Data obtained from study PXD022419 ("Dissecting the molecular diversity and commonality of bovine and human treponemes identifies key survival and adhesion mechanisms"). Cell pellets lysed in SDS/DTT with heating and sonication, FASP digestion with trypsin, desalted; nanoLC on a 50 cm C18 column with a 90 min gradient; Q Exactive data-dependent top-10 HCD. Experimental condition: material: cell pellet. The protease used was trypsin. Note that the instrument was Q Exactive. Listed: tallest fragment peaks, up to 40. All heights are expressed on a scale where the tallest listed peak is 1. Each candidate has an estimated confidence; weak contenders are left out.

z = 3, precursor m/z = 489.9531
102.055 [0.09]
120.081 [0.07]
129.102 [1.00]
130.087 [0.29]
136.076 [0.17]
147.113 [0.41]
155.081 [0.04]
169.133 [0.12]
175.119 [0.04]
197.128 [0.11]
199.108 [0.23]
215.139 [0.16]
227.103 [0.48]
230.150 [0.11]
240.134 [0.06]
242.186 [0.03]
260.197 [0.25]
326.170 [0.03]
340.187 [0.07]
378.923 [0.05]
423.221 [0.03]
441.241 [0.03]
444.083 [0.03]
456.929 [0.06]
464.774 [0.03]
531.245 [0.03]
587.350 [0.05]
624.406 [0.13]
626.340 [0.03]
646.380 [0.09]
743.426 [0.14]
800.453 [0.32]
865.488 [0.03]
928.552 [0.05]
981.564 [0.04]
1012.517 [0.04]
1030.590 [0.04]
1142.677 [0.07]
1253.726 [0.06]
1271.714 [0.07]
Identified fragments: 147.113 (y_1) | 260.197 (y_2) | 646.380 (y_6) | 743.426 (y_7) | 800.453 (y_8) | 928.552 (y_9) | 464.774 (y_9^2) | 1142.677 (y_11) | 1271.714 (y_12) | 456.929 (y_13^3) | 197.128 (b_2) | 326.170 (b_3) | 129.102 (y_1-18) | 130.087 (y_1-17) | 242.186 (y_2-18) | 1253.726 (y_12-18) | 169.133 (a_2) | 340.187 (int PEI) | 102.055 (imm. E)
Candidate peptides:
1. VPEITKGPGVTEIK (confidence 99%)
PTMs: none
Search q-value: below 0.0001
Order taken from the database: I4-T5, G9-E12